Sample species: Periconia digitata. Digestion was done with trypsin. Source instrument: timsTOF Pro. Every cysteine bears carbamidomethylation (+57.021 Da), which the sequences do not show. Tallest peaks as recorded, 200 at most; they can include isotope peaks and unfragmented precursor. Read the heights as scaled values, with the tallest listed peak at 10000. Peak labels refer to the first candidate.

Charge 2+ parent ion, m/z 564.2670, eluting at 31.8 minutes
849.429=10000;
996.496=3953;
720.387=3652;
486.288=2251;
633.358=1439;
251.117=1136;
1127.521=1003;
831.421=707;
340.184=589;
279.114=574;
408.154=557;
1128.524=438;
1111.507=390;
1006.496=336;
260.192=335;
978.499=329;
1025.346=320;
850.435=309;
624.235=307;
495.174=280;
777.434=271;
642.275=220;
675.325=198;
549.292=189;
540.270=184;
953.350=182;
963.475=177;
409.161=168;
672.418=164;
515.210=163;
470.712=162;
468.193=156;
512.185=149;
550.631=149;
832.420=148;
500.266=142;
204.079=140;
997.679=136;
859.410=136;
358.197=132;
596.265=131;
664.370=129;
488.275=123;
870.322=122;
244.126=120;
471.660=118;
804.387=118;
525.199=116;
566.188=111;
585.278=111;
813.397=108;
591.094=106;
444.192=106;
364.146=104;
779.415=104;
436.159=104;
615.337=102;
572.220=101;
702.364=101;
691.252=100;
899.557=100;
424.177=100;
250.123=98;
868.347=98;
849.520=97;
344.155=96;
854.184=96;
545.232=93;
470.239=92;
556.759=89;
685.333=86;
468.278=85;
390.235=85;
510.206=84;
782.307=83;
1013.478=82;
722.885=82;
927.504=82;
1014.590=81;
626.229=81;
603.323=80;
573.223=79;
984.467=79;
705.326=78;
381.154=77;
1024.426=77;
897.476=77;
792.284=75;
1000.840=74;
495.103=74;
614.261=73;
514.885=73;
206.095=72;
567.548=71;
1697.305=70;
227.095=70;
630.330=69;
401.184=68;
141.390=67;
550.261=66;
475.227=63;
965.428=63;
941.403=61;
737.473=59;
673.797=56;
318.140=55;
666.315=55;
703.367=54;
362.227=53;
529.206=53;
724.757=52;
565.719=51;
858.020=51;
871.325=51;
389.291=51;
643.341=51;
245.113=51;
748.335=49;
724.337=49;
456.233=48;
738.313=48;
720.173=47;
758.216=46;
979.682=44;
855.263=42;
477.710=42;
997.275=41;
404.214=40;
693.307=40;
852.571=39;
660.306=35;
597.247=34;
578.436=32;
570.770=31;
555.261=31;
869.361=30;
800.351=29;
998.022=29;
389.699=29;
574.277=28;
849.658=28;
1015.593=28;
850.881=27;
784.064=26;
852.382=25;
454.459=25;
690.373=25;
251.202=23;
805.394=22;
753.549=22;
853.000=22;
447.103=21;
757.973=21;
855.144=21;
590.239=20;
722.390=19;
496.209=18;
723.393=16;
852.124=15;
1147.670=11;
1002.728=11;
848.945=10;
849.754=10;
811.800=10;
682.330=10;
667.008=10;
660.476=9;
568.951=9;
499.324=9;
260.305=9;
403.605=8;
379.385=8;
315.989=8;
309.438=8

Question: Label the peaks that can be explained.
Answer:
260.192  y2
486.288  y4
633.358  y5
720.387  y6
849.429  y7
996.496  y8
279.114  b2
408.154  b3
868.347  b7
468.278  y4-H2O
831.421  y7-H2O
251.117  a2
555.261  p-H2O^2
340.184  int. PEL
364.146  int. FES
409.161  b3 isotope
832.420  y7-H2O isotope

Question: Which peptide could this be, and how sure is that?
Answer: MFESFPELK (99%)

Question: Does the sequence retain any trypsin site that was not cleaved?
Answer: Zero missed sites.

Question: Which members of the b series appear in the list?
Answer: b2, b3 and b7.

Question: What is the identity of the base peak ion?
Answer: The signal at m/z 849.429 is annotated y7: the last 7 residues (ESFPELK), charge 1+.

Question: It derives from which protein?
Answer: Proline iminopeptidase (PDIGIT_LOCUS11913, A0A9W4XNU6), residues 374 to 382.